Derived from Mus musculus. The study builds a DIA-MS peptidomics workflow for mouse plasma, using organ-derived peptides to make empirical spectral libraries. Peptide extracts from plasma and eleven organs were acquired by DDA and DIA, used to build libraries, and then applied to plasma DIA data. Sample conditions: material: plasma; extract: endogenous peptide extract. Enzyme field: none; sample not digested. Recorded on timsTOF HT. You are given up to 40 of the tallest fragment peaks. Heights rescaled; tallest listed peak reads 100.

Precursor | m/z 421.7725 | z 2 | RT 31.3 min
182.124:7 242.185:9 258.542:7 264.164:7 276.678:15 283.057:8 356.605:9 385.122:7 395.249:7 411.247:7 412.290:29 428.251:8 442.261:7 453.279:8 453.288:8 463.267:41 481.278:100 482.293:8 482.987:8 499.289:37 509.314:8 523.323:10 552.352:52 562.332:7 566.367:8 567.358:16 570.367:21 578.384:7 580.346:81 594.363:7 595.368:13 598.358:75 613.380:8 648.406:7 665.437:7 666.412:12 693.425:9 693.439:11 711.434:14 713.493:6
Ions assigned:
* 242.185 = int LK
* 412.290 = int LKAV
* 428.251 = b4
* 481.278 = b5-H2O
* 499.289 = b5
* 580.346 = b6-H2O
* 598.358 = b6
* 693.425 = b7-H2O
* 713.493 = y7
Possible peptides:
* EGLKAVLL [0.70]
* EIGKAVIL [0.25]
Different peptides fit this precursor.